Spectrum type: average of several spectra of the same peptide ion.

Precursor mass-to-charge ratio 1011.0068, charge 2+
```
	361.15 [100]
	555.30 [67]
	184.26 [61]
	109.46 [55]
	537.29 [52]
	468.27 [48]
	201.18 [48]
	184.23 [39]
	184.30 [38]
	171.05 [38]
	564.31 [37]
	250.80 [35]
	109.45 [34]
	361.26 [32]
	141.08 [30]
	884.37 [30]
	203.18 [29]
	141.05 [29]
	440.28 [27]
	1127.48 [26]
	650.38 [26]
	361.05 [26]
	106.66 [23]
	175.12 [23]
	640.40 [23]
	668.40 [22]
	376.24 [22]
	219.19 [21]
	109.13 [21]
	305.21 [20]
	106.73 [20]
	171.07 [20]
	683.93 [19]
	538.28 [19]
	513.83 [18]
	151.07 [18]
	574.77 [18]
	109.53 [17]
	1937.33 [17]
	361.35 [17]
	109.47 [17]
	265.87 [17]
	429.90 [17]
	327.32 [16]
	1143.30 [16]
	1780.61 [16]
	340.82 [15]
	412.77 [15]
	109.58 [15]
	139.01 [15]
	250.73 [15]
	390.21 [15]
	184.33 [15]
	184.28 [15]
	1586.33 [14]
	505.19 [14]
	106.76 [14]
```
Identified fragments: y1 +R at 175.12 | y8 at 884.37 | y11 +GGE at 1127.48 | b1 +[iTRAQ8plex]-Y at 468.27 | b2 +S at 555.30 | b3 +I at 668.40 | b2-H2O at 537.29 | b3-H2O at 650.38 | a1 at 440.28 | a3 at 640.40 | tag ion at 305.21
Candidate: [iTRAQ8plex]-YSIIIGGENFGC[Carbamidomethyl]GSSR (probable)
Monoisotopic mass: 2019.9991 Da | Intensity explained: 24% | Bonds covered: 6 of 15 | Order taken from the database: G6-E8, N9-S15

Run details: Species sampled: Arabidopsis thaliana. The fragmentation method was HCD.